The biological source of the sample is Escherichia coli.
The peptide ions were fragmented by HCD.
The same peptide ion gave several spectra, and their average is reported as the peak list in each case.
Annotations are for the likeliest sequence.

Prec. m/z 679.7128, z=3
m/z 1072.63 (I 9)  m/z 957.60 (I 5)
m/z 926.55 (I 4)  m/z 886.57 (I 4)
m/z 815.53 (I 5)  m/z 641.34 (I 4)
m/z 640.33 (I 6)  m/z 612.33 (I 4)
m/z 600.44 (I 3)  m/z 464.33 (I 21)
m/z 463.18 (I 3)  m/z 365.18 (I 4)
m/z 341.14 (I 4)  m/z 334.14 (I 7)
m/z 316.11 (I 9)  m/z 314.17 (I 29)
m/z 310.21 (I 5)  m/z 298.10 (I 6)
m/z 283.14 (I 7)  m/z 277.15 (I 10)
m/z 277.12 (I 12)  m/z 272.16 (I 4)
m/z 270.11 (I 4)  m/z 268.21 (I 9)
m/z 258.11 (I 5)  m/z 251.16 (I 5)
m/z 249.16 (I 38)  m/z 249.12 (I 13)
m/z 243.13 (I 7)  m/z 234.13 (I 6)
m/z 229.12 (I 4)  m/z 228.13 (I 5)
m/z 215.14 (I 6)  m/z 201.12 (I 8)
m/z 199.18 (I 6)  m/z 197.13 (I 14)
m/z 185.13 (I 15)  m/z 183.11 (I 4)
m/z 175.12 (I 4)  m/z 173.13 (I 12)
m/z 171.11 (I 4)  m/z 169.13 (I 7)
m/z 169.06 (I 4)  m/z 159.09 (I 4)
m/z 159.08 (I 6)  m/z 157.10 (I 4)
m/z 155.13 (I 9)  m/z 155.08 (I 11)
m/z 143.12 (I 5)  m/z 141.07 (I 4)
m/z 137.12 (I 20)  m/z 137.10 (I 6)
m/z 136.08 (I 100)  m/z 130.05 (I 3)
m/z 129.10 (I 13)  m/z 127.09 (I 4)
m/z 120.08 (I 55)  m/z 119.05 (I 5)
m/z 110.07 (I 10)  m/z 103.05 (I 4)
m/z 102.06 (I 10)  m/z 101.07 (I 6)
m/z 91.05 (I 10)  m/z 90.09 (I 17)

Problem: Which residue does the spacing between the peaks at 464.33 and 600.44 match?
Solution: The gap amounts to 136.11; the matching residue is lysine (K) with a heavy SILAC label at residue mass 136.11.

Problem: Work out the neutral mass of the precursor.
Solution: Mass (neutral) 2036.117 Da, computed as (m/z − 1.00728) × 3.

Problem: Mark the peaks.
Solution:
y1 155.13
y2 268.21
y4 464.33
y5 600.44
y7 815.53
y8 886.57
y9 957.60
y10 1072.63
b2 277.15
y1-H2O 137.12
a2 249.16
PV-CO internal 169.13
PV internal 197.13
ID-CO internal 201.12
EL-CO internal 215.14
ID internal 229.12
EL internal 243.13
FE-CO internal 249.12
NK[+8.0142] internal 251.16
DAA internal 258.11
FE internal 277.12
EGE-H2O internal 298.10
PVI internal 310.21
EGE internal 316.11
FEG internal 334.14
FEGE internal 463.18
imm. E 102.06
imm. F 120.08
imm. Y 136.08

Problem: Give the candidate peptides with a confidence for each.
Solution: LYFEGELIDAATNK[+8.0142]PVIK[+8.0142], probability 0.99